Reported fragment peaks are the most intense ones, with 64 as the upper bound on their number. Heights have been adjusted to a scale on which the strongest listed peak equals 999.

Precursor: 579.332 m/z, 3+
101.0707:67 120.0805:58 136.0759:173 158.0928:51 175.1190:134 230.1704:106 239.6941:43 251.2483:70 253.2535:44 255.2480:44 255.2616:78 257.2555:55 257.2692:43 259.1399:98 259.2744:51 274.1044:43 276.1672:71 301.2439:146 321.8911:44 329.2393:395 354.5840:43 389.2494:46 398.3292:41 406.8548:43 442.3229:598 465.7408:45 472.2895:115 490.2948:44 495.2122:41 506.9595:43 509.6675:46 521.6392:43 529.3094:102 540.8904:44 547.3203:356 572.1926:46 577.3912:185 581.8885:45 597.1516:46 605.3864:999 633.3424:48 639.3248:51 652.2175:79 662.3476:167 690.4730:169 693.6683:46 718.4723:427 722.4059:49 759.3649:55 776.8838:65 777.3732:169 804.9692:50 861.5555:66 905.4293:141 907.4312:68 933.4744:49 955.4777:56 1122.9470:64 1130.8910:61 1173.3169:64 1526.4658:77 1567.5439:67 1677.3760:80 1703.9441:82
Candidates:
* [TMT6plex]-VLYLLGADN[Deamidated]GTITR (99%)
PTMs: a TMT 6/10/11-plex tag on the N-terminus and deamidation on N9; Calculated monoisotopic mass: 1734.9719 Da; Bond coverage: 12 of 13; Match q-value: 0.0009; Taxon: Mytilus galloprovincialis; Neutral mass: 1734.974 Da; Stretches of unproven order: G6-A7
Marked peaks: [(175.1190, "y1"), (276.1672, "y2"), (389.2494, "y3"), (490.2948, "y4"), (547.3203, "y5"), (662.3476, "y6"), (777.3732, "y7"), (905.4293, "y9"), (329.2393, "b1"), (442.3229, "b2"), (605.3864, "b3"), (718.4723, "b4"), (158.0928, "y1-NH3"), (259.1399, "y2-NH3"), (472.2895, "y4-H2O"), (529.3094, "y5-H2O"), (759.3649, "y7-H2O"), (639.3248, "y12-NH3++"), (301.2439, "a1"), (577.3912, "a3"), (690.4730, "a4"), (274.1044, "int. N[Deamidated]GT"), (136.0759, "immonium Y"), (230.1704, "cleaved tag")]

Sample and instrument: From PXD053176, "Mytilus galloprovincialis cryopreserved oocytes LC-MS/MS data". Organism: Mytilus galloprovincialis. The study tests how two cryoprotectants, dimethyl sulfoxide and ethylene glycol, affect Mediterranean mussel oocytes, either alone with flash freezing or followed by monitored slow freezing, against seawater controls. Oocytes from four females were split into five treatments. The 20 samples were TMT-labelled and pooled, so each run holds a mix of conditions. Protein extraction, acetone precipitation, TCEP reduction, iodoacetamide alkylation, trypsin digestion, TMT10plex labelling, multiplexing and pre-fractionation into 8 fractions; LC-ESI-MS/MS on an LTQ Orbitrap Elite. Recorded for this sample: material: oocytes; multiplexed conditions: seawater control, DMSO 1.5 M, ethylene glycol 1.5 M, each cryoprotectant with flash freezing or monitored slow freezing; fraction: 6. The protease here was trypsin. Data were collected on LTQ Orbitrap Elite.